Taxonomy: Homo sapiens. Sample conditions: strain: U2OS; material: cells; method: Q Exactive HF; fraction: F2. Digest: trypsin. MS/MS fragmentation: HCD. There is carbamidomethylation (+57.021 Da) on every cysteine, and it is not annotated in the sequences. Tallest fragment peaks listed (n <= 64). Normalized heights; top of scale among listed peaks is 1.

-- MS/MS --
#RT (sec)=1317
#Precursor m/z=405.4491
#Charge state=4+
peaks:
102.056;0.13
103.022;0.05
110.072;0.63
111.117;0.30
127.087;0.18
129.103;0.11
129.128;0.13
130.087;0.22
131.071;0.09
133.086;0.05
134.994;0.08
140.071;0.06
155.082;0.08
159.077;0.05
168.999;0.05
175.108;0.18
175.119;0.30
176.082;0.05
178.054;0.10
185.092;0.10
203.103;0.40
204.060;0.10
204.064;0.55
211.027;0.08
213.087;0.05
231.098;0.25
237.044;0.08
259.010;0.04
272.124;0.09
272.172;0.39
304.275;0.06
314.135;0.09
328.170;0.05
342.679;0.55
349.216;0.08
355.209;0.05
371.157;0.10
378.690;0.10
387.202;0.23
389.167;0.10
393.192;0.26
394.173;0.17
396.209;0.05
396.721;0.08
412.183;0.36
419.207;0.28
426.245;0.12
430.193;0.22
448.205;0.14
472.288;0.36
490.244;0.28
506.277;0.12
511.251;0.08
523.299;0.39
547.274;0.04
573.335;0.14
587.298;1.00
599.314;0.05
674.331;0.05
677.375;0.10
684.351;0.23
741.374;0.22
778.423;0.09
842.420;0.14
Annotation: y1 = 175.119, y2 = 272.172, y3 = 419.207, y4 = 490.244, y5 = 587.298, y6 = 684.351, y6²⁺ = 342.679, y7 = 741.374, y8 = 842.420, b2 = 203.103, b5 = 448.205, b6 = 547.274, y3-CH4SO = 355.209, y4-CH4SO = 426.245, y5-CH4SO = 523.299, y7-CH4SO = 677.375, y8-CH4SO = 778.423, b2-H2O = 185.092, b3-H2O = 272.124, b5-H2O = 430.193, a2 = 175.108, GP-CO internal = 127.087, GP internal = 155.082, SA internal = 159.077, TE-H2O internal = 213.087, TE internal = 231.098, TETG internal = 389.167, Imm-E = 102.056
Best candidate: TTSSAVTETGPPAM[Oxidation]PR (near certain)
Modified residues: oxidation on M14
Elemental formula: C66H111N19O26S
Calculated mass: 1617.7668 Da
Share of listed intensity explained: 54%
Protein's organism: Homo sapiens
Neutral mass: 1617.767 Da